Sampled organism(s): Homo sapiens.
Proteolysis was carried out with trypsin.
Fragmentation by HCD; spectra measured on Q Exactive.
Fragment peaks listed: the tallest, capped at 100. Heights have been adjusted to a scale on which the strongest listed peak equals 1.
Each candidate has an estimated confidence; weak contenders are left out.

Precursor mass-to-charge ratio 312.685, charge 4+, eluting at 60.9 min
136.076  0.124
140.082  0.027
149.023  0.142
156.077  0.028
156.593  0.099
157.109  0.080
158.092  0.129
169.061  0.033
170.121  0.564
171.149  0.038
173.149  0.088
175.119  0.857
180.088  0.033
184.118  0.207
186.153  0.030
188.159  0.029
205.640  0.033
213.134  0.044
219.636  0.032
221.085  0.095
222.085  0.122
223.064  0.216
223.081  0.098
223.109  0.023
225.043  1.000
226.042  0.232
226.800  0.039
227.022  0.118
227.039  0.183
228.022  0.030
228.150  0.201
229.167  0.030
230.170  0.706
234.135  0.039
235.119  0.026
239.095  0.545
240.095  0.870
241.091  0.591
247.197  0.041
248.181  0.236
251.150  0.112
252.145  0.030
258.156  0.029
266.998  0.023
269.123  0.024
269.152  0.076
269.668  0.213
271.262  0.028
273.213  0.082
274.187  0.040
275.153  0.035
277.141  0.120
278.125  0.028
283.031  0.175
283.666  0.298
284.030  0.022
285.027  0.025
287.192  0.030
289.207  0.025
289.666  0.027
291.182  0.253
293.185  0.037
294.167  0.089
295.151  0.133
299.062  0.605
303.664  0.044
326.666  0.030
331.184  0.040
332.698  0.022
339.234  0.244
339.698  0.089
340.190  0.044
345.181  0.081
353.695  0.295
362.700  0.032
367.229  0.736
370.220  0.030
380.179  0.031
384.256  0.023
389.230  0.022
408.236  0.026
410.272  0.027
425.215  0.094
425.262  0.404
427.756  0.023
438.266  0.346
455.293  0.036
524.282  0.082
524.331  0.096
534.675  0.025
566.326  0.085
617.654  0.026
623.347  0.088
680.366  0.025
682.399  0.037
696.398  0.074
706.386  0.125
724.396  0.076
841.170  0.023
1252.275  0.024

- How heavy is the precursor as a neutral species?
  1246.711 Da = 4 × (m/z − 1.00728).

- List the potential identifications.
    [+229.1629]-HAQGTVLHR: 0.99

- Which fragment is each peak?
  175.119 → y1
156.593 → y2 2+
425.262 → y3
213.134 → y3 2+
524.331 → y4
682.399 → y6
367.229 → b1
184.118 → b1 2+
438.266 → b2
219.636 → b2 2+
566.326 → b3
283.666 → b3 2+
623.347 → b4
724.396 → b5
362.700 → b5 2+
157.109 → y1-H2O
158.092 → y1-NH3
294.167 → y2-H2O
295.151 → y2-NH3
408.236 → y3-NH3
332.698 → y6-H2O 2+
275.153 → b3-NH3 2+
303.664 → b4-NH3 2+
706.386 → b5-H2O
353.695 → b5-H2O 2+
339.234 → a1
410.272 → a2
696.398 → a5
230.170 → intact tag

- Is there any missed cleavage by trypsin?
  No missed sites.

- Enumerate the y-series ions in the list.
  y1, y2, y3, y4 and y6.

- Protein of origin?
  Coronin-7 (CORO7, P57737), residues 475 to 483.